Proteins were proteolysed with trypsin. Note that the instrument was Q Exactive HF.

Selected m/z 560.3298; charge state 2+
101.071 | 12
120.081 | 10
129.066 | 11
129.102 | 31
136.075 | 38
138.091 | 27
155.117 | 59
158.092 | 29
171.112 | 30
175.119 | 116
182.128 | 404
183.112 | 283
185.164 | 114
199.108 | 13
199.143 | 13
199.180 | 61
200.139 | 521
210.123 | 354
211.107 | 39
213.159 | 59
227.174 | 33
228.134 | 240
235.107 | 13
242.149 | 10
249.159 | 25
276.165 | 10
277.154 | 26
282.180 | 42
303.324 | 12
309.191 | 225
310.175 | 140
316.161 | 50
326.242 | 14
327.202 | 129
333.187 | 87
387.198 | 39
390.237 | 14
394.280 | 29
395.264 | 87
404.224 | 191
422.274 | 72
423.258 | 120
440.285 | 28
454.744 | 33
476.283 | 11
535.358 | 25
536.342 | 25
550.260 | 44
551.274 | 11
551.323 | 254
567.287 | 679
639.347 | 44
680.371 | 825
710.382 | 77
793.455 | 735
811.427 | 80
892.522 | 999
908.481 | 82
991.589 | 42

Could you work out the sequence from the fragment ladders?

The uncharged mass of the precursor at m/z 560.3298 (2+) is 1118.645 Da.

y series, C-terminal end first, starting from the mass of water plus a proton (19.018):
y1 175.119: +156.101 = R
y2 276.165: +101.046 = T
y3 333.187: +57.022 = G
y4 404.224: +71.037 = A
y5 567.287: +163.063 = Y
y6 680.371: +113.084 = L/I
y7 793.455: +113.084 = L/I
y8 892.522: +99.067 = V
y9 991.589: +99.067 = V
The last y ion falls 128.06 short of MH+, which corresponds to Q

b ladder, starting at 1.007 for a proton, read from the N-terminus:
b2 228.134: +227.127 = a gap that may be A + R, or L/I + N, or Q + V (this step gives no order)
b3 327.202: +99.068 = V
b4 440.285: +113.083 = L/I

QVVIIYAGTR, calculated mass 1118.645 Da, is the peptide that was matched. The mass differences alone cannot distinguish L from I.

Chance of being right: 0.99
Peak identities:
y8	892.522
y6	680.371
y7	793.455
y5	567.287
a2	200.139
b2-H2O	210.123
precursor-H2O^2	551.323
b2	228.134
b3-H2O	309.191
y4	404.224
b3-NH3	310.175
b3	327.202
b4-NH3	423.258
y1	175.119
int. VI-CO	185.164
y3	333.187
b4-H2O	422.274
int. II-CO	199.180
int. VI	213.159
y3-NH3	316.161
y5-NH3	550.260
y9	991.589
y4-NH3	387.198
b2-NH3	211.107
Imm-Y	136.075
int. II	227.174
y1-NH3	158.092
b4	440.285
int. IY	277.154
int. IY-CO	249.159
b5-H2O	535.358
b5-NH3	536.342
int. IIY	390.237
int. VII	326.242
int. YA	235.107
int. VV	199.143
a1	101.071
int. AG	129.066
y2	276.165